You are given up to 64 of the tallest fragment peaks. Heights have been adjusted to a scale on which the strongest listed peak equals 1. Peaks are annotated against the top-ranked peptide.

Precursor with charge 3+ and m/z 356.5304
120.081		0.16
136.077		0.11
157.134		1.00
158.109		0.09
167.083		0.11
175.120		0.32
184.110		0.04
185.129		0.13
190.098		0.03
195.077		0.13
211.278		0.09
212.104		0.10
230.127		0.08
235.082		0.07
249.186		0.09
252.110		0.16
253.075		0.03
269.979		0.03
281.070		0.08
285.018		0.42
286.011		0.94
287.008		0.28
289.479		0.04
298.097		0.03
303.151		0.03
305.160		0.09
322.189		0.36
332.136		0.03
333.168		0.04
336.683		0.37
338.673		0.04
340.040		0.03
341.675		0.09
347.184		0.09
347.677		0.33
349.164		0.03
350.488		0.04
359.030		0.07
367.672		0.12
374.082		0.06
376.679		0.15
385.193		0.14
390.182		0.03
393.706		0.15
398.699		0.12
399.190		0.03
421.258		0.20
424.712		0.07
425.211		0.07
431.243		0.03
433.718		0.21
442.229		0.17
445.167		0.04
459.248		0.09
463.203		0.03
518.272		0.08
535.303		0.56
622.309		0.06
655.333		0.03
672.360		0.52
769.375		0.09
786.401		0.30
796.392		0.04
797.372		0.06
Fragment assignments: 120.081 Imm-F, 157.134 a2, 175.120 y1, 184.110 int. PN-CO, 185.129 b2, 212.104 int. PN, 252.110 int. NH, 305.160 y2-NH3, 322.189 y2, 336.683 y5++, 349.164 int. PNH, 385.193 y6-NH3++, 393.706 y6++, 421.258 y3, 433.718 y7-NH3++, 442.229 y7++, 463.203 int. PNHN, 518.272 y4-NH3, 535.303 y4, 655.333 y5-NH3, 672.360 y5, 769.375 y6-NH3, 786.401 y6
Peptide candidates:
#1 AIPNHNVFR	near certain, 99%
Mods: none
Precursor error: +2.0 ppm
Explained intensity: 54%

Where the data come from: Taxon: Brucella abortus. Conditions of this sample: strain: 104-M; material: cells. The proteins had been digested by trypsin. The measurements were made on Q Exactive.